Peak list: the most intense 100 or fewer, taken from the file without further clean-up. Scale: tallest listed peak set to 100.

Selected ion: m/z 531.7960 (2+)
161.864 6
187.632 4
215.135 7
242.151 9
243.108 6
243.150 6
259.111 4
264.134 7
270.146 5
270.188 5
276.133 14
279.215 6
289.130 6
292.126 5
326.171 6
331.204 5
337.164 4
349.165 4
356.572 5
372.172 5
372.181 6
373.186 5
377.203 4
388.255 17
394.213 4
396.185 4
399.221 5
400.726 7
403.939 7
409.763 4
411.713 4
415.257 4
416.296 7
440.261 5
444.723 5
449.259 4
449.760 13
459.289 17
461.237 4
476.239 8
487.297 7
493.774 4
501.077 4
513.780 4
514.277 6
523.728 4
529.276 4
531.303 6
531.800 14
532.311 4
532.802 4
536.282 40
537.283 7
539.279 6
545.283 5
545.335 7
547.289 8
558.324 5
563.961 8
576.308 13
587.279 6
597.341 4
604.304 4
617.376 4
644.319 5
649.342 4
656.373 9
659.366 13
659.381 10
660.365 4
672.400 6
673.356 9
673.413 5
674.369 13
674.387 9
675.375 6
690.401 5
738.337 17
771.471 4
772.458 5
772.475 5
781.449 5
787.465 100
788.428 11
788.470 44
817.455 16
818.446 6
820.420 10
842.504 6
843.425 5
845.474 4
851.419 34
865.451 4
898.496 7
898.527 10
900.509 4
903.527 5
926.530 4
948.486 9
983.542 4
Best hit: [Carbamidomethyl]-YAVNVALQK (weak, 40%); or FQLEELRK (very weak, 20%)
The fragments do not clearly separate these candidates.
Precursor neutral mass: 1061.577 Da
Peak assignments for the first candidate: 264.13: a2, 292.13: b2, 388.26: y3, 459.29: y4, 531.80: precursor++, 576.31: a5, 587.28: b5-NH3, 604.30: b5, 672.40: y6, 771.47: y7, 788.43: b7, 842.50: y8

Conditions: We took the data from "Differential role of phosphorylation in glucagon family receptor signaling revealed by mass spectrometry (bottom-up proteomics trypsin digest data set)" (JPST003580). Organism(s): Homo sapiens. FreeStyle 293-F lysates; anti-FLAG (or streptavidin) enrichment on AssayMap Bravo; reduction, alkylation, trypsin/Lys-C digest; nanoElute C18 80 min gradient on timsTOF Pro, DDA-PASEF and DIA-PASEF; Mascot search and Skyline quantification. The sample: strain: FreeStyle 293-F; material: cells; treatment: vehicle (DMSO); time: 10 min. Digestion enzyme: trypsin.